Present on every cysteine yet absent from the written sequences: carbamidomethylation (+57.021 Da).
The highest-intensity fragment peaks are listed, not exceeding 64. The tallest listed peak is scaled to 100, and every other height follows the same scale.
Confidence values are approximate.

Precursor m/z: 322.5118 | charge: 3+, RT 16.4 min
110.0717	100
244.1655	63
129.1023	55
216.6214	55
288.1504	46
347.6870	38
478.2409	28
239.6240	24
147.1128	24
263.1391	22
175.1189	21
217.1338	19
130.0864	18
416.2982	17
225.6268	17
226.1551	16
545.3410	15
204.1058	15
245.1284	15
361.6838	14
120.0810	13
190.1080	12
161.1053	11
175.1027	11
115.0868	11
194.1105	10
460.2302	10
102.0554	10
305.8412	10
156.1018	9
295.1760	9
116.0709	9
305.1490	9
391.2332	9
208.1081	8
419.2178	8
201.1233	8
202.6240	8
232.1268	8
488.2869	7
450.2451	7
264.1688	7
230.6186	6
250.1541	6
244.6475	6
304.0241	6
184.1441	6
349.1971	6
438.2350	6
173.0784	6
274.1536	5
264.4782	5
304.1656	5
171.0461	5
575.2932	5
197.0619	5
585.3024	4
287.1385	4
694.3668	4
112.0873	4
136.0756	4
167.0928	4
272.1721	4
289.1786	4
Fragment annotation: 147.1128 [y1]; 244.1655 [y2]; 391.2332 [y3]; 488.2869 [y4]; 244.6475 [y4(2+)]; 478.2409 [b3]; 239.6240 [b3(2+)]; 575.2932 [b4]; 288.1504 [b4(2+)]; 361.6838 [b5(2+)]; 129.1023 [y1-18]; 130.0864 [y1-17]; 226.1551 [y2-18]; 460.2302 [b3-18]; 230.6186 [b3-18(2+)]; 450.2451 [a3]; 120.0810 [immonium F]; 136.0756 [immonium Y]
Top candidate: WKYPFPK 75%
Measured neutral mass: 964.514 Da

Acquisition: The sample is from Homo sapiens. Digestion of the proteins employed trypsin. Recorded with HCD fragmentation (instrument: Orbitrap Eclipse).